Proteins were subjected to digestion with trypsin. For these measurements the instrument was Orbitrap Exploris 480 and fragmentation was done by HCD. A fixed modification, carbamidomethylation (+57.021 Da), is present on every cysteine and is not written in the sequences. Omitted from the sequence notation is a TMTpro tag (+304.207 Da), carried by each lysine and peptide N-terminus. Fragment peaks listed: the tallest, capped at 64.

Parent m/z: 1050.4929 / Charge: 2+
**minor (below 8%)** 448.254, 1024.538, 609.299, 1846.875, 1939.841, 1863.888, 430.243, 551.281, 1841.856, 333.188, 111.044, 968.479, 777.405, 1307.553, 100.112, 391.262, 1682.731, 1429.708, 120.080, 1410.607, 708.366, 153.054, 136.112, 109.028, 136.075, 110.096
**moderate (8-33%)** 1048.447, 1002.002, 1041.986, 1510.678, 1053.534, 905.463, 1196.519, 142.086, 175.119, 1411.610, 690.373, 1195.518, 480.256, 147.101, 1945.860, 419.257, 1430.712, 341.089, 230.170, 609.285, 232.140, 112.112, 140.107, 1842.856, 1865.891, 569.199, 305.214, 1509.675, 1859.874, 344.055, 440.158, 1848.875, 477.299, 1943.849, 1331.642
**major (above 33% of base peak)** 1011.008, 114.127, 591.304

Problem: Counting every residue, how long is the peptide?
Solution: The peptide is 15 residues long.

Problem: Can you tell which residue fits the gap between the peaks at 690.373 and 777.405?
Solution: Difference 87.032, in line with serine (S) (residue mass 87.032).

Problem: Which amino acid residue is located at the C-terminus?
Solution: It is arginine (R).

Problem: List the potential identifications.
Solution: NGDVSQFPY[Phospho]VEFTGR 99%

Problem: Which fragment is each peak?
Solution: 175.119 = y1 | 232.140 = y2 | 333.188 = y3 | 480.256 = y4 | 609.299 = y5 | 708.366 = y6 | 1048.447 = y8 | 1195.518 = y9 | 1410.607 = y11 | 1509.675 = y12 | 419.257 = b1 | 591.304 = b3 | 690.373 = b4 | 777.405 = b5 | 905.463 = b6 | 391.262 = a1 | 1041.986 = parent-NH3++ | 440.158 = PY[Phospho]V internal | 569.199 = PY[Phospho]VE internal | 120.080 = F immonium | 136.075 = Y immonium | 305.214 = cleaved tag | 1196.519 = y9 13C

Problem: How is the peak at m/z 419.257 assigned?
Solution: The ion b1 gives the peak at m/z 419.257; it corresponds to the first residue (N), charge 1+.

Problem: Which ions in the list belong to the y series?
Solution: y1, y2, y3, y4, y5, y6, y8, y9, y11 and y12.

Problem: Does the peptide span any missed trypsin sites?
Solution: The peptide contains none.